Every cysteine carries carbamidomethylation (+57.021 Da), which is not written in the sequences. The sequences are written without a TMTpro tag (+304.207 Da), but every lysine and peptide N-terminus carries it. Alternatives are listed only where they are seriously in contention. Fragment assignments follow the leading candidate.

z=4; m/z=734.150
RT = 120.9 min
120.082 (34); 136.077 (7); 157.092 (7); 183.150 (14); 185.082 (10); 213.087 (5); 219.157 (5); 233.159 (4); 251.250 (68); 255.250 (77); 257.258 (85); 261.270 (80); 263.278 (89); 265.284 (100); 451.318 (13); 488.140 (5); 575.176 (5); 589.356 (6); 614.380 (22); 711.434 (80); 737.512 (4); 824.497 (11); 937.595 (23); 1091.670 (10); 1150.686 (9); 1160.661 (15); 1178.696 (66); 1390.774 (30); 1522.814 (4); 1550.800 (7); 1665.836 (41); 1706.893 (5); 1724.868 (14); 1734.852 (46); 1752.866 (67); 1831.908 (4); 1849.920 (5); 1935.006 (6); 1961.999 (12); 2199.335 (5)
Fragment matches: 120.082 (immonium F) | 136.077 (immonium Y) | 213.087 (internal PD) | 451.318 (y1) | 488.140 (internal PDCD) | 575.176 (internal PDCDS) | 614.380 (y2) | 711.434 (y3) | 737.512 (b1) | 937.595 (b3) | 1091.670 (b5) | 1178.696 (b6) | 1390.774 (b8) | 1522.814 (a9) | 1550.800 (b9) | 1665.836 (b10) | 1724.868 (a11) | 1734.852 (b11-H2O) | 1752.866 (b11) | 1831.908 (b12-H2O) | 1849.920 (b12)
Candidate: KAEPGSPDCDSPLFLPYK
Assignment confidence: secure
Monoisotopic mass: 2932.5826 Da
Bonds covered: 12 of 17
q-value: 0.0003
Order not fixed by the main ion series: A2-E3, P4-G5, P7-D8, L13-L15

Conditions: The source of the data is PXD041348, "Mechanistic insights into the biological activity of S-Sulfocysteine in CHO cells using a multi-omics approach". Sample species: Cricetulus griseus. Conditions of this sample: run type: fraction series; strain: CHO-K1 GS; material: cells; extract: tryptic peptides, high pH reversed-phase fraction; fraction: fraction 3. The proteins were cleaved with trypsin. MS instrument: timsTOF Pro.